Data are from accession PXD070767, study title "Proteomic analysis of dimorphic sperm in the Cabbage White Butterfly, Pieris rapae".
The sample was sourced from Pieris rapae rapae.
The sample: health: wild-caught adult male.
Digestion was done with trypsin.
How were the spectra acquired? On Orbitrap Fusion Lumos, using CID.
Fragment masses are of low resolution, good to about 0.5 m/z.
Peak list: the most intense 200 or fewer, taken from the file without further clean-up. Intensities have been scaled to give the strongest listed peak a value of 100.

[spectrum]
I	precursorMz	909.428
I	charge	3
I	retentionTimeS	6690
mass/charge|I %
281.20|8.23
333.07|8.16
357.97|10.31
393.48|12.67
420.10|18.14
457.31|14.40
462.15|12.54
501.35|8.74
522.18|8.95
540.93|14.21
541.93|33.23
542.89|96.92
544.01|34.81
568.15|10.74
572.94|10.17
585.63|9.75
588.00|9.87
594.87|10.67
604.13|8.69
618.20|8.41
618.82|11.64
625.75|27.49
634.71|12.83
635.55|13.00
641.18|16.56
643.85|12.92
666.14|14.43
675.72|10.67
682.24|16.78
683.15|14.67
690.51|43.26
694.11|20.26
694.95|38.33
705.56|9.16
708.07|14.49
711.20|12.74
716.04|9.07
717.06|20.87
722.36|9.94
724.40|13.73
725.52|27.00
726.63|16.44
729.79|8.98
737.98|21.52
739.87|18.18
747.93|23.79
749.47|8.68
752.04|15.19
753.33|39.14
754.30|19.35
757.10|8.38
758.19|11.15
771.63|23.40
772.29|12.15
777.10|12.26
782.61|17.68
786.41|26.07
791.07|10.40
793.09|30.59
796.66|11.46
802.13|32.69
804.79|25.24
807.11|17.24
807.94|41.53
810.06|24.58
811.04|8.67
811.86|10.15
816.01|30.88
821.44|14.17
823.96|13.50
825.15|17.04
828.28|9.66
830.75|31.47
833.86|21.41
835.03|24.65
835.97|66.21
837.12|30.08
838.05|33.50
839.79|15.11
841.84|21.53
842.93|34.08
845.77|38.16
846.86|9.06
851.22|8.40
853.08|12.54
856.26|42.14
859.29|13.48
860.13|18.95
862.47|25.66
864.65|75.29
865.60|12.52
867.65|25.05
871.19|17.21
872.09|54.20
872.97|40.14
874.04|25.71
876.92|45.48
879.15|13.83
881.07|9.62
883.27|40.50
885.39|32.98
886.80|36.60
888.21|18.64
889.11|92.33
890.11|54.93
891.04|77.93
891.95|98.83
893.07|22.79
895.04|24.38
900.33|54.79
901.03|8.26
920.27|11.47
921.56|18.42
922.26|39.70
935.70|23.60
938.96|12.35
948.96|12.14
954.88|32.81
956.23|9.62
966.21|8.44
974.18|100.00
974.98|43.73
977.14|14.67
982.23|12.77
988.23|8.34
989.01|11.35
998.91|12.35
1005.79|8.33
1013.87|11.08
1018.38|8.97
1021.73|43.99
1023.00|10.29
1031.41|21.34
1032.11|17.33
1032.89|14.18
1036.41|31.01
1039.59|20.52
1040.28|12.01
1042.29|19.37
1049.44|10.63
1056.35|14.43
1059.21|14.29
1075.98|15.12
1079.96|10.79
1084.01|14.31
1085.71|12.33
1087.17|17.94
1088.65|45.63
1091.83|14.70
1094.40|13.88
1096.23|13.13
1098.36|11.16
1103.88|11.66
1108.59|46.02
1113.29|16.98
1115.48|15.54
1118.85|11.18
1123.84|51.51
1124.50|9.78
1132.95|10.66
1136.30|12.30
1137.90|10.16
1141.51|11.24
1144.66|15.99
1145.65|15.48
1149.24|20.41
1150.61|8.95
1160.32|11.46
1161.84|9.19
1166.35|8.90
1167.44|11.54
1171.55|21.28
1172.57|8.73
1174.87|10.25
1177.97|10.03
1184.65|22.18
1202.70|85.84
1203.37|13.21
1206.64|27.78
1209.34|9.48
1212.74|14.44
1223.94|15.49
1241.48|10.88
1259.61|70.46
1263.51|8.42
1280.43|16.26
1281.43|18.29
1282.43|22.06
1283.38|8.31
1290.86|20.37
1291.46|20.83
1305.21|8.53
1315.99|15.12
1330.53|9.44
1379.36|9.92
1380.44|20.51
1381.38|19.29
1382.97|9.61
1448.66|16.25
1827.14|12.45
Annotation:
  568.15 y5
  682.24 y6 +N
  753.33 y7 +A
  900.33 y8 +F
  1056.35 y10 +GV
  1184.65 y12 +AG
  1206.64 y22++
  821.44 b8
  1167.44 b11 +QAF
  690.51 b13++ +LV
  835.97 b16++ +YAG
  864.65 b17++ +G
  1023.00 b20++ +VFA
  1079.96 b21++ +N
  1123.84 b22++ +S
  1209.34 b24++ +GN
  1290.86 b25++ or y24-H2O++
  754.30 y7 M+1
Sequence: AGVSEDDFQAFLVYAGGVFANSGNYK (90%)
Mods: none
Elemental formula: C124H176N30O40
Share of listed intensity explained: 12%
Bonds covered: 13 of 25